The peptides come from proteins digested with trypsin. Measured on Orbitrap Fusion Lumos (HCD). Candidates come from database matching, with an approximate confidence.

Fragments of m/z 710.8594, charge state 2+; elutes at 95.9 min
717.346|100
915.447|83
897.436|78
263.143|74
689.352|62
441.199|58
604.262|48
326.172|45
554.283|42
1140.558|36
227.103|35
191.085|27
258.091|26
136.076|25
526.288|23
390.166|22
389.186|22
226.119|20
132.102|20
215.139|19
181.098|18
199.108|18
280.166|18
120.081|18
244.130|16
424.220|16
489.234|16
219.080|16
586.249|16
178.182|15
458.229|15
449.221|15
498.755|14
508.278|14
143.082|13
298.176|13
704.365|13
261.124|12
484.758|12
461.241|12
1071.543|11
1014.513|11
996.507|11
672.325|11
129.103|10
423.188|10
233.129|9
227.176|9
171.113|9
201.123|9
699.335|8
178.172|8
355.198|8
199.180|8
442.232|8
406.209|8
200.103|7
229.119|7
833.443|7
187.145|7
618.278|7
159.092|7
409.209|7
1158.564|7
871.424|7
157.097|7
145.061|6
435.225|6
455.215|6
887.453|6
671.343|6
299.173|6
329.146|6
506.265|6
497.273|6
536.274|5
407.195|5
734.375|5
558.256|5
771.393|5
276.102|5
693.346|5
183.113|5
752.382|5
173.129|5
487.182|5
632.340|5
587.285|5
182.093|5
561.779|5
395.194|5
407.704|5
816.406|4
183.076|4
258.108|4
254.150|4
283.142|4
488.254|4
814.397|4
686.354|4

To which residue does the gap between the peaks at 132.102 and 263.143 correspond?
The match is methionine (M): gap 131.041, residue mass 131.040.

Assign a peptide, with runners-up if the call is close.
YPEVDLPTVGSML (90%) or PYEVDLPTVGSML (10%)
These differ by one swap of neighbours.

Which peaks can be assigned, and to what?
129.103 [internal-VG-CO], 132.102 [y1], 136.076 [Imm-Y], 145.061 [internal-GS], 157.097 [internal-VG], 171.113 [internal-PT-CO], 173.129 [internal-TV-CO], 181.098 [internal-PT-H2O], 183.113 [internal-TV-H2O], 191.085 [internal-SM-CO], 199.108 [internal-PT], 201.123 [internal-TV], 219.080 [internal-SM], 226.119 [internal-VGS-H2O], 227.103 [internal-PE], 229.119 [internal-EV], 233.129 [a2], 244.130 [internal-VGS], 258.091 [internal-GSM-H2O], 261.124 [b2], 263.143 [y2], 276.102 [internal-GSM], 280.166 [internal-PTV-H2O], 298.176 [internal-PTV], 326.172 [internal-PEV], 355.198 [internal-PTVG], 389.186 [y4-H2O], 390.166 [b3], 407.195 [y4], 441.199 [internal-PEVD], 442.232 [internal-PTVGS], 461.241 [a4], 488.254 [y5-H2O], 489.234 [b4], 506.265 [y5], 554.283 [internal-PEVDL], 586.249 [b5-H2O], 604.262 [b5], 686.354 [y7-H2O], 689.352 [a6], 699.335 [b6-H2O], 704.365 [y7], 717.346 [b6], 814.397 [b7], 887.453 [a8], 897.436 [b8-H2O], 915.447 [b8], 996.507 [b9-H2O], 1014.513 [b9], 1071.543 [b10], 1140.558 [b11-H2O], 1158.564 [b11]

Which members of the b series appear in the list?
b2, b3, b4, b5, b6, b7, b8, b9, b10 and b11.

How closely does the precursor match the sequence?
The error is +6.1 ppm, given a calculated m/z of 710.8551.

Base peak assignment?
The ion b6 accounts for m/z 717.346: the first 6 residues (YPEVDL), charge 1+.

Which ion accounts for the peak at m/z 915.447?
At m/z 915.447: b8, corresponding to the first 8 residues (YPEVDLPT), charge 1+.